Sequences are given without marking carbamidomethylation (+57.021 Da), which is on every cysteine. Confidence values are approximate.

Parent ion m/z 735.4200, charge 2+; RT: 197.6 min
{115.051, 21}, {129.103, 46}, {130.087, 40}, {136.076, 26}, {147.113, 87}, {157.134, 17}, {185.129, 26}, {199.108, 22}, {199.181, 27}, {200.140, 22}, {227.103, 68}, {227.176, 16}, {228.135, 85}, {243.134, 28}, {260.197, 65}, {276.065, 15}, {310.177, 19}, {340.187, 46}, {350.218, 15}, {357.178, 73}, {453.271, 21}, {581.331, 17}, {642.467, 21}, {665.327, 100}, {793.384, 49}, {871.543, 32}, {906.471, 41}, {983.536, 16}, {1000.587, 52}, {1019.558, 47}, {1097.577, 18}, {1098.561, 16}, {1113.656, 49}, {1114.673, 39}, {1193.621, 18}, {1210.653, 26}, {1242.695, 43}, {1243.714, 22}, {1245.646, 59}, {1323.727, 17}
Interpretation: (carb)-ALELENDRLLLK
Match confidence: 0.99
Elemental formula: C64H112N18O21
Backbone bonds with an ion: 9 of 11
Protein's organism: Homo sapiens
Observed mass: 1468.825 Da
Assigned peaks:
m/z 147.113: y1+
m/z 260.197: y2+
m/z 642.467: y5+
m/z 871.543: y7+
m/z 1000.587: y8+
m/z 1113.656: y9+
m/z 1242.695: y10+
m/z 115.051: b1+
m/z 228.135: b2+
m/z 357.178: b3+
m/z 1097.577: b9+
m/z 1210.653: b10+
m/z 1323.727: b11+
m/z 129.103: y1-H2O+
m/z 130.087: y1-NH3+
m/z 983.536: y8-NH3+
m/z 1193.621: b10-NH3+
m/z 200.140: a2+
m/z 199.181: internal LL-CO
m/z 227.176: internal LL
m/z 243.134: internal LE

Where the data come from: The sample was taken from Homo sapiens. The sample: strain: HEK293T; material: cells; method: Q Exactive, data-dependent MS/MS. The digesting enzyme was trypsin. The fragments were produced by HCD.